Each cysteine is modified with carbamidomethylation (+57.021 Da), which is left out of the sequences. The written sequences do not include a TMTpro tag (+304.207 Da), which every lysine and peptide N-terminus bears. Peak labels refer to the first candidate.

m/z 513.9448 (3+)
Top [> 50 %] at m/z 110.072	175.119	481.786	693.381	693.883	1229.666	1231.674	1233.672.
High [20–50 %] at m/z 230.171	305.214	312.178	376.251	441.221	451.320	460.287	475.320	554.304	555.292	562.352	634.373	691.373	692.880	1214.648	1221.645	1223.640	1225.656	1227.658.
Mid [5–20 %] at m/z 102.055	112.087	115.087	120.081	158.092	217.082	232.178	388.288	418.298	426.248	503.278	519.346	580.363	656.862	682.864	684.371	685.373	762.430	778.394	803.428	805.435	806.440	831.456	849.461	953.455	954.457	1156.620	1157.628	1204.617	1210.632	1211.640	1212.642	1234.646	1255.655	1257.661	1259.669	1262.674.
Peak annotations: y1 = 175.119 | y2 = 312.178 | y3 = 441.221 | y4 = 554.304 | y6 = 778.394 | b1 = 418.298 | b2 = 519.346 | b3 = 634.373 | b4 = 762.430 | b5 = 849.461 | y1-NH3 = 158.092 | b5-H2O = 831.456 | b8-H2O = 1210.632 | Imm-E = 102.055 | Imm-H = 110.072 | Imm-R-NH3 = 112.087 | whole tag = 305.214 | b8-H2O 13C = 1211.640
ID: LTDQSHIEHR
Est. probability: 99%
Runners-up: none found
Mods: only the fixed ones; Precursor error: -0.0 ppm; Stretches of unproven order: none

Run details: Taxonomy: Arabidopsis thaliana. Conditions of this sample: material: seedlings; medium: MS solid medium. Digestion protease: trypsin. Instrument used: Q Exactive HF. Fragmentation used: HCD.